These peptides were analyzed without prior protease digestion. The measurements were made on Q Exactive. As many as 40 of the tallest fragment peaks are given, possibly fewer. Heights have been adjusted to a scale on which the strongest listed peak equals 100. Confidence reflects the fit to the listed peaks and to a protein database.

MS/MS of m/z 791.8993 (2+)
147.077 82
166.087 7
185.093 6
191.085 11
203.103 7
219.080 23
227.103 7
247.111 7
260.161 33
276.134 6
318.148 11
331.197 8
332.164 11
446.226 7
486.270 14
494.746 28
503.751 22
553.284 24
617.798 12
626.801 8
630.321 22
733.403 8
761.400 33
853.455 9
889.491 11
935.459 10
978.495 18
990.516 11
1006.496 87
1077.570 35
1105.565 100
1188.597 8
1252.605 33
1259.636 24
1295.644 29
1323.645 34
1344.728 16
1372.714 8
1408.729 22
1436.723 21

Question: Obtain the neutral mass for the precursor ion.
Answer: 1581.784 Da; that is (m/z − 1.00728) times 2.

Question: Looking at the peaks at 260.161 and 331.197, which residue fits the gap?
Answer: It works out to 71.036, which fits alanine (A) (residue mass 71.037).

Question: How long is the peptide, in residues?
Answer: 14 amino acid residues.

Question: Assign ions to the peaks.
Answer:
- 147.077: y1
- 260.161: y2
- 331.197: y3
- 486.270: b4
- 761.400: b6
- 935.459: b8
- 1006.496: b9
- 503.751: b9^2
- 1105.565: b10
- 553.284: b10^2
- 1252.605: b11
- 626.801: b11^2
- 1323.645: b12
- 1436.723: b13
- 494.746: b9-H2O^2
- 1188.597: b11-CH4SO
- 617.798: b11-H2O^2
- 1259.636: b12-CH4SO
- 733.403: a6
- 978.495: a9
- 1077.570: a10
- 1295.644: a12
- 1408.729: a13
- 191.085: internal-M[+15.9949]A-CO
- 219.080: internal-M[+15.9949]A
- 247.111: internal-VM[+15.9949]
- 276.134: internal-FQ
- 318.148: internal-AVM[+15.9949]
- 332.164: internal-M[+15.9949]AL

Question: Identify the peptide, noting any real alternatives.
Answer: TDLRFQSSAVM[+15.9949]ALQ
Probability correct: 0.99

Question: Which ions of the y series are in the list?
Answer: y1, y2 and y3.